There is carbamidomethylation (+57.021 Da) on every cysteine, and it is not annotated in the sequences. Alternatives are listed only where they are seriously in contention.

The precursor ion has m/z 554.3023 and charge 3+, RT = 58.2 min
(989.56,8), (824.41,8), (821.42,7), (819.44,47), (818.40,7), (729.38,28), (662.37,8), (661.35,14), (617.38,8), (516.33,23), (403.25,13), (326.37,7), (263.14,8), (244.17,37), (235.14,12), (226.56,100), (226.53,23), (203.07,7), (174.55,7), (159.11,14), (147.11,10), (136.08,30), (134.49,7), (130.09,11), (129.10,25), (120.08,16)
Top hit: RVFITSDLGEDALPK [99%]
Theoretical neutral mass: 1659.8832 Da; Mass error: +1.1 ppm; Bonds covered: 8 of 14; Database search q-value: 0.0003; Precursor neutral mass: 1659.885 Da; Residues whose order the peaks leave open: R1-F3, S6-D7, E10-L13
Interpreted peaks: b2-NH3++ (120.08) | y1-H2O+ (129.10) | y1-NH3+ (130.09) | y1+ (147.11) | internal SD (203.07) | y2+ (244.17) | b3+ (403.25) | b4+ (516.33) | b5+ (617.38) | y7+ (729.38) | b7+ (819.44) | b9+ (989.56)

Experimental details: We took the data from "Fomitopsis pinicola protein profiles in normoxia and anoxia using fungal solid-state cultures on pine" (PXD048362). The sample material stems from Fomitopsis pinicola. Cleaved with trypsin. Run on Orbitrap Exploris 480.